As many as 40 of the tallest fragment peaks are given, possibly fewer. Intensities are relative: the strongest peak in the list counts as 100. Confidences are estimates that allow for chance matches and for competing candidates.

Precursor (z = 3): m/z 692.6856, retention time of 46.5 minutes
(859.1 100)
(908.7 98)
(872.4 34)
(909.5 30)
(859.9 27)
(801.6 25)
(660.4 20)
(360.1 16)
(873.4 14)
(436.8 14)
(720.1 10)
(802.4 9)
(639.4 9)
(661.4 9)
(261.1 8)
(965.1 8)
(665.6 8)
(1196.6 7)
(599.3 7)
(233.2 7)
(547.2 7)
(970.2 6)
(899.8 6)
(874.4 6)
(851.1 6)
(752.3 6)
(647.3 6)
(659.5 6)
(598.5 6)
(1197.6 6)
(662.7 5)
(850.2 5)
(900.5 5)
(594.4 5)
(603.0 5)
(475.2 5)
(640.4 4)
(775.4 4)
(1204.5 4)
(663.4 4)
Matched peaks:
ion	m/z
y5	547.2
y6 +L	660.4
y7 +D	775.4
y8 +P	872.4
y8++	436.8
y11 +PNL	1196.6
y12++ +K	662.7
y13++ +N	720.1
y14++ +Y	801.6
y15++ +D	859.1
y16++ +V	908.7
y17++ +L	965.1
b2 +M(+15.99)L	261.1
b3 +V	360.1
b4 +D	475.2
b6 +YN	752.3
b10	1204.5
b10++	603.0
a2	233.2
y6 M+1	661.4
y8 M+1	873.4
y11 M+1	1197.6
Rank 1: M(+15.99)LVDYNKPNLPDLGQQSK
Confidence in the match: 99%
Next best: none found
Mass error: -0.4 ppm
Intensity explained: 73%
Bond coverage: 11 of 17
Precursor neutral mass: 2075.035 Da

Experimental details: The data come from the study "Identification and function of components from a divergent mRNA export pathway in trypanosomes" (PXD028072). The sample was taken from Trypanosoma cruzi Dm28c. Experimental condition: strain: Dm28c; genotype: wild type. Proteolysis was carried out with trypsin. Instrument for these spectra: LTQ Orbitrap XL ETD. Fragment m/z values are accurate only to about 0.5.